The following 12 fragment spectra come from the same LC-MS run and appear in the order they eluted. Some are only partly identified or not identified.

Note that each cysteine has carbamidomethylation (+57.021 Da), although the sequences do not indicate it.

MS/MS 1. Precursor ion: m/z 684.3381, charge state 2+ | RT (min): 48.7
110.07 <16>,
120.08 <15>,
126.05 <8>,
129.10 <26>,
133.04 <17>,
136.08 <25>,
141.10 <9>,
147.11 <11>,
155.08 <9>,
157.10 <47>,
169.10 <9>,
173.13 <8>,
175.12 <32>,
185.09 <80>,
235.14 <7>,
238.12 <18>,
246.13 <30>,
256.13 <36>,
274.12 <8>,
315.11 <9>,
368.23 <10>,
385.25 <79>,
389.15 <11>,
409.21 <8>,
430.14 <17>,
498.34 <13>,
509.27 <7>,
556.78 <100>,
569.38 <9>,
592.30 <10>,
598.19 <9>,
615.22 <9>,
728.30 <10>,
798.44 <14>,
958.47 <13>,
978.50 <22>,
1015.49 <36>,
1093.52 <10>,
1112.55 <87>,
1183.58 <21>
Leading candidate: SPAPGCDNAIPLR
Match confidence: 99%
Molecular formula: C57H94N18O19S | Calculated monoisotopic mass: 1366.6663 Da
Ion assignments: {"y10²⁺": 556.78, "y10": 1112.55, "b2": 185.09, "y3": 385.25, "a2": 157.10, "b3": 256.13, "y9": 1015.49, "y1": 175.12, "y11": 1183.58, "b3-H2O": 238.12, "int. PGCD": 430.14, "Imm-C(cam)": 133.04, "y7": 798.44, "y4": 498.34, "y8": 958.47, "y11²⁺": 592.30, "y3-NH3": 368.23, "int. PG": 155.08, "int. PGCDNA": 615.22, "int. PGC": 315.11, "int. PA-CO": 141.10, "int. PA": 169.10, "y5": 569.38}

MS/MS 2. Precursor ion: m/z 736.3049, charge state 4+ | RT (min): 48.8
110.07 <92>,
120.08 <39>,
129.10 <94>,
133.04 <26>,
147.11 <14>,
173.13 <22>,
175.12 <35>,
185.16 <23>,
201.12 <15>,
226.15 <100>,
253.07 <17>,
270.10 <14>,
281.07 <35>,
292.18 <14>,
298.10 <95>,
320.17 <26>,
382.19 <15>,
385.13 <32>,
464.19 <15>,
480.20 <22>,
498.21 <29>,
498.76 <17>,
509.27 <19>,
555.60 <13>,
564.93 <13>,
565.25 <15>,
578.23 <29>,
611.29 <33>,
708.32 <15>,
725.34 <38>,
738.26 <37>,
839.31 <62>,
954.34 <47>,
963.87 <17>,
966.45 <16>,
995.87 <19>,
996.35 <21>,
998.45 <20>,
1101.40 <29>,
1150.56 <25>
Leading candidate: CHSIINPKPFHSNCM[Oxidation]FDTCNCER selected as M+2
Match confidence: 90%
Molecular formula: C120H182N38O39S5 | Calculated monoisotopic mass: 2939.2030 Da
Ion assignments: {"int. PK": 226.15, "b2": 298.10, "Imm-H": 110.07, "y6": 839.31, "y7": 954.34, "Imm-F": 120.08, "b6": 725.34, "y5": 738.26, "y1": 175.12, "b5": 611.29, "b3": 385.13, "y8": 1101.40, "b4": 498.21, "y4": 578.23, "a1": 133.04, "b4-H2O": 480.20, "int. SI-CO": 173.13, "y15²⁺": 995.87, "y15-CH4SO²⁺": 963.87, "b6-NH3": 708.32, "int. SI": 201.12, "int. PFH": 382.19, "y3": 464.19, "a2": 270.10, "b14³⁺": 564.93}

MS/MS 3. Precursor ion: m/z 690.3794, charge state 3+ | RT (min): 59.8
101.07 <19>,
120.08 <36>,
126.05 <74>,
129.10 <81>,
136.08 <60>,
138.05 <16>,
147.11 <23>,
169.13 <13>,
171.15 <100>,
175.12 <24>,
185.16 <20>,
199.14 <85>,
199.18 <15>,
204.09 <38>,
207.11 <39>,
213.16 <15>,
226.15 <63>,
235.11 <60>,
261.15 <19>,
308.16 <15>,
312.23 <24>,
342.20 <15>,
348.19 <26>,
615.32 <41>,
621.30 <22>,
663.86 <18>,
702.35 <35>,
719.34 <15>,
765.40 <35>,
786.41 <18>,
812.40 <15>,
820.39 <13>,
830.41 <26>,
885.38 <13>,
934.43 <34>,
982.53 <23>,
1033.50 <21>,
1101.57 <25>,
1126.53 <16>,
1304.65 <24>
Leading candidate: VVLLDPKPVAN[HexNAc]VTCVNK
Match confidence: 35%
Ion assignments: {"a2": 171.15, "b2": 199.14, "y1-H2O": 129.10, "y12²⁺": 765.40, "y10": 1304.65, "b3": 312.23, "y1": 147.11, "y5": 621.30, "y2": 261.15, "int. LLD": 342.20}

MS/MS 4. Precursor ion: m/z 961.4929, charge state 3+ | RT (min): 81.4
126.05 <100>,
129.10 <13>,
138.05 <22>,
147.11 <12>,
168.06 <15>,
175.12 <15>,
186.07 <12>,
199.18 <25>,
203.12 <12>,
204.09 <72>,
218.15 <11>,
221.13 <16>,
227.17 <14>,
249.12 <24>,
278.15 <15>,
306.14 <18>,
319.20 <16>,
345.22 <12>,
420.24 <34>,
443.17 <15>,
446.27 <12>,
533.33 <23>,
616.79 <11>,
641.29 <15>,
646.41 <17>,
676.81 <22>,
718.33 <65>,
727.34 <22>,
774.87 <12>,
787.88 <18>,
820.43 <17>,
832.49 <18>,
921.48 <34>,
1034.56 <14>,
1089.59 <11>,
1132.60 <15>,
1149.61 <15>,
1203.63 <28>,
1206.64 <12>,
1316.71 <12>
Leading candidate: MVSHHN[HexNAc]LTTGATLINEQWLLTTAK
Match confidence: 55%
Not ruled out: MVS[HexNAc]HHNLTTGATLINEQWLLTTAK (10%); MVSHHNLTT[HexNAc]GATLINEQWLLTTAK (10%); MVSHHNLT[HexNAc]TGATLINEQWLLTTAK (10%)
Localization is not certain.
Ion assignments for the first candidate: {"b12-H2O²⁺": 718.33, "y4": 420.24, "y10": 1203.63, "y5": 533.33, "b12²⁺": 727.34, "b11²⁺": 676.81, "y7": 832.49, "y6": 646.41, "y3": 319.20, "b10²⁺": 641.29, "y1-H2O": 129.10, "y11": 1316.71, "y1": 147.11, "b13-H2O²⁺": 774.87, "a2": 203.12, "y2": 218.15, "y9": 1089.59}

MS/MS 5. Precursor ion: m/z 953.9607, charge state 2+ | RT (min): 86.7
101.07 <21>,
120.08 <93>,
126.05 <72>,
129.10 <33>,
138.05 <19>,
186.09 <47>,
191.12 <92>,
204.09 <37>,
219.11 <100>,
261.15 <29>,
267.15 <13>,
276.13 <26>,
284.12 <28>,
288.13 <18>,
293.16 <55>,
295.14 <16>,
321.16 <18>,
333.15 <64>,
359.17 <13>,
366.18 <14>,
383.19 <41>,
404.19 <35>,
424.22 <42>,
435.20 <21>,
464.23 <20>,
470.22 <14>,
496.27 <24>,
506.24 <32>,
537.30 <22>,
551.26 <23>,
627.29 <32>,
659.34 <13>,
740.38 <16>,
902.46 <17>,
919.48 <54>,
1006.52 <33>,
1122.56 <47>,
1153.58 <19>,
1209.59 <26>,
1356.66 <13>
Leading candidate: AFGQFFSPGEVIYN[HexNAc]K
Match confidence: 45%
Not ruled out: AFGQFFS[HexNAc]PGEVIYNK (35%)
Localization is not certain.
Ion assignments for the first candidate: {"b2": 219.11, "Imm-F": 120.08, "a2": 191.12, "int. FGQ": 333.15, "y8": 1122.56, "int. PGEV": 383.19, "b4": 404.19, "y1-H2O": 129.10, "y3": 627.29, "int. PGE": 284.12, "b3": 276.13, "y9": 1209.59, "int. PGEVI": 496.27, "b5": 551.26, "Imm-Q": 101.07, "y2": 464.23, "y4": 740.38, "y10": 1356.66, "int. PGEVIY": 659.34}

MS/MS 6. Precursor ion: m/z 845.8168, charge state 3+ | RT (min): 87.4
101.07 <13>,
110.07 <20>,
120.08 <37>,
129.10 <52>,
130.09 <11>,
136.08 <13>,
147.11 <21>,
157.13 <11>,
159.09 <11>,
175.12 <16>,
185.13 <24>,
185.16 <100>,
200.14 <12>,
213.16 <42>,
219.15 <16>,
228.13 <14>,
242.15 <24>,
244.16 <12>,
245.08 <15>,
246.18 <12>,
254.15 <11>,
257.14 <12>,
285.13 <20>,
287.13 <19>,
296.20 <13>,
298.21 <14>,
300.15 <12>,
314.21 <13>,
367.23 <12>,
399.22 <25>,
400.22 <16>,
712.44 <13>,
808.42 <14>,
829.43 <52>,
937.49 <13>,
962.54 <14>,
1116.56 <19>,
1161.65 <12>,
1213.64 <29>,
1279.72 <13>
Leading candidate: VITANILQLQVKPSANDQELLVK selected as M+1
Match confidence: 40%
Not ruled out: VITANILQ[Deamidated]LQVKPSANDQELLVK (5%); VITANILQLQ[Deamidated]VKPSANDQELLVK (5%); VITAN[Deamidated]ILQLQVKPSANDQELLVK (5%)
Ion assignments for the first candidate: {"a2": 185.16, "y1-H2O": 129.10, "b2": 213.16, "y11": 1213.64, "y1": 147.11, "int. TAN": 287.13, "int. ITAN": 400.22, "Imm-Q": 101.07, "b3-H2O": 296.20, "b3": 314.21, "b4-H2O": 367.23, "y2": 246.18, "y21²⁺": 1161.65, "y1-NH3": 130.09}

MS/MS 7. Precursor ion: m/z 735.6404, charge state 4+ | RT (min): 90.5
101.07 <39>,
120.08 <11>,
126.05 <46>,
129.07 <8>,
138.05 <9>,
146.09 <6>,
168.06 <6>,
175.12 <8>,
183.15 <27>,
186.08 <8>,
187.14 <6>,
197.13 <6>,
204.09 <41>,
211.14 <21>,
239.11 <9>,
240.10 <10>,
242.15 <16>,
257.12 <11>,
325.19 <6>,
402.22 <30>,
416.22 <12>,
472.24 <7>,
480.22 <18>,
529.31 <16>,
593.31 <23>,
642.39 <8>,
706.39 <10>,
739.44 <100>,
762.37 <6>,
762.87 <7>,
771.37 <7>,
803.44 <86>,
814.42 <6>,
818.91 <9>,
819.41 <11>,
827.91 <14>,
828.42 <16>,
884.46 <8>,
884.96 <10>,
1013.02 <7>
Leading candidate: LTQELKDHN[HexNAc]ATSILQQLPLLSAM[Oxidation]R
Match confidence: 25%
Not ruled out: LTQELKDHNATS[HexNAc]ILQQLPLLSAM[Oxidation]R (5%)
Localization is not certain.
Ion assignments for the first candidate: {"y7-CH4SO": 739.44, "y7": 803.44, "Imm-Q": 101.07, "y7²⁺": 402.22, "y5": 593.31, "y4": 480.22, "b13²⁺ iso1": 828.42, "y5-CH4SO": 529.31, "b13²⁺": 827.91, "y4-CH4SO": 416.22, "b13-H2O²⁺ iso1": 819.41, "b14²⁺ iso1": 884.96, "y6": 706.39, "b13-H2O²⁺": 818.91, "y1": 175.12, "b14²⁺": 884.46, "y6-CH4SO": 642.39, "b12²⁺": 771.37, "b4": 472.24, "b12-H2O²⁺ iso1": 762.87, "b2-H2O": 197.13, "a2": 187.14, "b12-H2O²⁺": 762.37, "b3-H2O": 325.19}

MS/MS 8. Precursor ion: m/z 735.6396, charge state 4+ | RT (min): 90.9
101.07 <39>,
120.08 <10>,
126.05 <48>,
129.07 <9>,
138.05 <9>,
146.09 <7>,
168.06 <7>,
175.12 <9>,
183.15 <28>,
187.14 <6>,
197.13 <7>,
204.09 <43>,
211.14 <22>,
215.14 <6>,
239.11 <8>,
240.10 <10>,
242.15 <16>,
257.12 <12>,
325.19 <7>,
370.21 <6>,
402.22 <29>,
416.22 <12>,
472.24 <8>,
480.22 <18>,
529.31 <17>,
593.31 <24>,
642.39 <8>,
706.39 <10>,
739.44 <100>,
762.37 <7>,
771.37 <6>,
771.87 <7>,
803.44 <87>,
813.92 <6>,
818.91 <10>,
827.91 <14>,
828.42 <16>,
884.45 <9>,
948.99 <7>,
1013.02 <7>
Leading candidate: LTQELKDHN[HexNAc]ATSILQQLPLLSAM[Oxidation]R
Match confidence: 30%
Not ruled out: LTQELKDHNATS[HexNAc]ILQQLPLLSAM[Oxidation]R (5%); LTQELKDHNAT[HexNAc]SILQQLPLLSAM[Oxidation]R (5%)
Localization is not certain.
Ion assignments for the first candidate: {"y7-CH4SO": 739.44, "y7": 803.44, "Imm-Q": 101.07, "y7²⁺": 402.22, "y5": 593.31, "y4": 480.22, "y5-CH4SO": 529.31, "b13²⁺ iso1": 828.42, "b13²⁺": 827.91, "y4-CH4SO": 416.22, "y6": 706.39, "b13-H2O²⁺": 818.91, "y1": 175.12, "b14²⁺": 884.45, "y6-CH4SO": 642.39, "b4": 472.24, "b12²⁺ iso1": 771.87, "b12-H2O²⁺": 762.37, "b3-H2O": 325.19, "b2-H2O": 197.13, "b12²⁺": 771.37, "a2": 187.14, "int. LQQ": 370.21, "b2": 215.14}

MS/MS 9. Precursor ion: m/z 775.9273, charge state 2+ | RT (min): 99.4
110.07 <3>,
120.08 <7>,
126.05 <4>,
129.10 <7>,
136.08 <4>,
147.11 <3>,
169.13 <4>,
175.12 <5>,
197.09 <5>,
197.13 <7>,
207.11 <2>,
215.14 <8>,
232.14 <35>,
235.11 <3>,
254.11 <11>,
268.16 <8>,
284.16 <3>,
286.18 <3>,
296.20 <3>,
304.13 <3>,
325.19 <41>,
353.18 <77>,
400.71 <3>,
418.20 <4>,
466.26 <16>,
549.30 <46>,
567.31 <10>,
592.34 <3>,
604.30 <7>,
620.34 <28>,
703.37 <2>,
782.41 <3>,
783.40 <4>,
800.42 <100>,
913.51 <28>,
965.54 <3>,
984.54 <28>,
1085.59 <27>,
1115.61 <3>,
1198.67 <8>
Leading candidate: VN[Ammonia-loss]GVLTALPVSVADGR
Match confidence: 75%
Ion assignments: {"y8": 800.42, "b4": 353.18, "b6-H2O": 549.30, "a4": 325.19, "y2": 232.14, "b7-H2O": 620.34, "y10": 984.54, "y9": 913.51, "y11": 1085.59, "b5": 466.26, "b3": 254.11, "b6": 567.31, "y12": 1198.67, "int. LT": 215.14, "int. PV": 197.13, "y6": 604.30, "b2": 197.09, "y1": 175.12, "y4": 418.20, "int. PV-CO": 169.13, "y8-NH3": 783.40, "int. PVS": 284.16, "y8-H2O": 782.41, "y8²⁺": 400.71, "y7": 703.37}

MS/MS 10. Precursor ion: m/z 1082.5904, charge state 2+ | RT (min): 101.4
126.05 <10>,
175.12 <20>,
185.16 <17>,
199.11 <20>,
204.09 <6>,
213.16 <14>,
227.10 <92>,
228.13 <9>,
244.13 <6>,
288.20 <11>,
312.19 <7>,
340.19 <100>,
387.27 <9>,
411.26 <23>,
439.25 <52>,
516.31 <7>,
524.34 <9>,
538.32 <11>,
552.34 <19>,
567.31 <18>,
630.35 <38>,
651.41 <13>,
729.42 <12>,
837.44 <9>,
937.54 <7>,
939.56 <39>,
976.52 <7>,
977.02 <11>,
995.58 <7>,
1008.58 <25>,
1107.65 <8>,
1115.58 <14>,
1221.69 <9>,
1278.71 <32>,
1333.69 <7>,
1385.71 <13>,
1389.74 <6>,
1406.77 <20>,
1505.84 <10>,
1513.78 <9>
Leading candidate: VLPELVQGNVCP[Oxidation]LVNEVLR
Match confidence: 70%
Ion assignments: {"int. LPE": 340.19, "b4": 439.25, "y5": 630.35, "a4": 411.26, "y1": 175.12, "b5": 552.34, "int. PELVQ": 567.31, "a2": 185.16, "b2": 213.16, "y9": 1115.58, "y12": 1385.71, "b6": 651.41, "y6": 729.42, "y2": 288.20, "y17²⁺ iso1": 977.02, "a5": 524.34, "y13": 1513.78, "y3": 387.27, "y17²⁺": 976.52, "y8-H2O": 937.54, "y4": 516.31}

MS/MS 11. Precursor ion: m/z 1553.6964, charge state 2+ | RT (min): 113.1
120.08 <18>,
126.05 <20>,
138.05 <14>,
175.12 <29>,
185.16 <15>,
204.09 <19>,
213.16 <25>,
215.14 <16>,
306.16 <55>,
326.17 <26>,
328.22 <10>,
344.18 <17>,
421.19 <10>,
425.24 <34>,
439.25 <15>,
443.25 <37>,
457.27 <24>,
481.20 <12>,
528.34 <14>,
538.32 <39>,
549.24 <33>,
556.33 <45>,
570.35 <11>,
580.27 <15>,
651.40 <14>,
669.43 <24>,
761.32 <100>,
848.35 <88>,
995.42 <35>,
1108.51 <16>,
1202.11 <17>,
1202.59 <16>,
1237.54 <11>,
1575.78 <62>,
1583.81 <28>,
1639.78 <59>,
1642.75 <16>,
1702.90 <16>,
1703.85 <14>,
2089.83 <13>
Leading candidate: VIETLLMDTPSSYEAAM[Oxidation]ELFSPDQDMR selected as M+1
Match confidence: 80%
Not ruled out: VIETLLM[Oxidation]DTPSSYEAAMELFSPDQDMR selected as M+1 (20%)
Localization is not certain.
Ion assignments for the first candidate: {"y6": 761.32, "y7": 848.35, "y2": 306.16, "b5": 556.33, "b5-H2O": 538.32, "b4": 443.25, "y8": 995.42, "b4-H2O": 425.24, "y4": 549.24, "y1": 175.12, "int. IET-H2O": 326.17, "b2": 213.16, "int. IETL": 457.27, "Imm-F": 120.08, "int. IET": 344.18, "y9": 1108.51, "int. TL": 215.14, "a2": 185.16, "b6-H2O": 651.40, "a5": 528.34, "y10": 1237.54, "int. TLL": 328.22, "y3": 421.19}

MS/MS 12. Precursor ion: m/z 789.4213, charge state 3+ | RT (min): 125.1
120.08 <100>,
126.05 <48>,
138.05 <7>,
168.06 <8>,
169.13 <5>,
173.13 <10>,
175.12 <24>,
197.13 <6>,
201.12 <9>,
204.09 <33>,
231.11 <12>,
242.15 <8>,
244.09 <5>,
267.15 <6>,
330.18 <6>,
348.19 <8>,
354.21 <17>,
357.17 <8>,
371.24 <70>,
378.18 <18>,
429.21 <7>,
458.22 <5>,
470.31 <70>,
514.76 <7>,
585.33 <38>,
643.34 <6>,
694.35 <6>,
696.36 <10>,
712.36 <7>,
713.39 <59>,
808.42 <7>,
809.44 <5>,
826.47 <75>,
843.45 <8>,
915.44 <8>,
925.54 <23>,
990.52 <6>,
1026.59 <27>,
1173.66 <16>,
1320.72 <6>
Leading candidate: VSNQTLS[HexNAc]LFFTVLQDVPVR
Match confidence: 75%
Not ruled out: VSNQT[HexNAc]LSLFFTVLQDVPVR (5%)
Localization is not certain.
Ion assignments for the first candidate: {"Imm-F": 120.08, "y7": 826.47, "y4": 470.31, "y3": 371.24, "y6": 713.39, "y5": 585.33, "y9": 1026.59, "y1": 175.12, "y8": 925.54, "y3-NH3": 354.21, "y10": 1173.66, "int. TV-CO": 173.13, "y6-NH3": 696.36, "int. TV": 201.12, "b7-H2O": 915.44, "int. LQD": 357.17, "y6-H2O²⁺": 348.19, "int. LQ": 242.15, "b4": 429.21, "y11": 1320.72, "b6": 643.34, "int. VP": 197.13, "int. VP-CO": 169.13, "int. QD": 244.09}

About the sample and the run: The study covers Mycobacterium tuberculosis and Homo sapiens. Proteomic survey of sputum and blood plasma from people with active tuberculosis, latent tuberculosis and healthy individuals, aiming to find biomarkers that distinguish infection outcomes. Sample details: extract: FASP tryptic digest. The peptides come from proteins digested with trypsin. Spectra from Q Exactive, fragmentation method HCD.